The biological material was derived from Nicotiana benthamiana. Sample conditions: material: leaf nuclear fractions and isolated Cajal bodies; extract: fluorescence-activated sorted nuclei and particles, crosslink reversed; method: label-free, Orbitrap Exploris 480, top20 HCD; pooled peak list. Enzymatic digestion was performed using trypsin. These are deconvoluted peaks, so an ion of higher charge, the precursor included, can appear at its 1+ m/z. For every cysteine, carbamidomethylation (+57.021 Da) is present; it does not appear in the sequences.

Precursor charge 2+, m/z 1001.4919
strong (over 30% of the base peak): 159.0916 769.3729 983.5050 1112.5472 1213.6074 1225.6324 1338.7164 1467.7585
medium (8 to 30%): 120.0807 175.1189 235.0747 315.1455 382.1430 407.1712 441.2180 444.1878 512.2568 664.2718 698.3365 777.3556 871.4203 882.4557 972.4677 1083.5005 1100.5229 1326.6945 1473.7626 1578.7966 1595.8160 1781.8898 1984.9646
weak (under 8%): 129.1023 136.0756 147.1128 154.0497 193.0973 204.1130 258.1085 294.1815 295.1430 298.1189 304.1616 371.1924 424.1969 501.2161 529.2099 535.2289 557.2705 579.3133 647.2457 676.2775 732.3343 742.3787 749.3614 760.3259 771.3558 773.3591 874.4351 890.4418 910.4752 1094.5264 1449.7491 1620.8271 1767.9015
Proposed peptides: {"GYWQELIETLAWAHER": "99%"}
Calculated mass: 2000.9745 Da
Error: -2.6 ppm
Matched intensity: 71%
Cleavages seen: 14 of 15
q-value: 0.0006
Neutral mass: 2000.969 Da
Residues whose order the peaks leave open: G1-Y2
Peaks accounted for:
  136.08 imm. Y
  159.09 imm. W
  175.12 y1
  193.10 a2
  258.11 int. QE
  304.16 y2
  315.15 int. WQ
  371.19 int. QEL
  407.17 b3
  424.20 y3-NH3
  441.22 y3
  444.19 int. WQE
  512.26 y4
  535.23 b4
  557.27 int. WQEL
  647.25 b5-NH3
  664.27 b5
  698.34 y5
  749.36 a6
  760.33 b6-NH3
  769.37 y6
  777.36 b6
  882.46 y7
  890.44 b7
  983.51 y8
  1112.55 y9
  1225.63 y10
  1338.72 y11
  1449.75 y12-H2O
  1467.76 y12
  1578.80 y13-NH3
  1595.82 y13
  1781.89 y14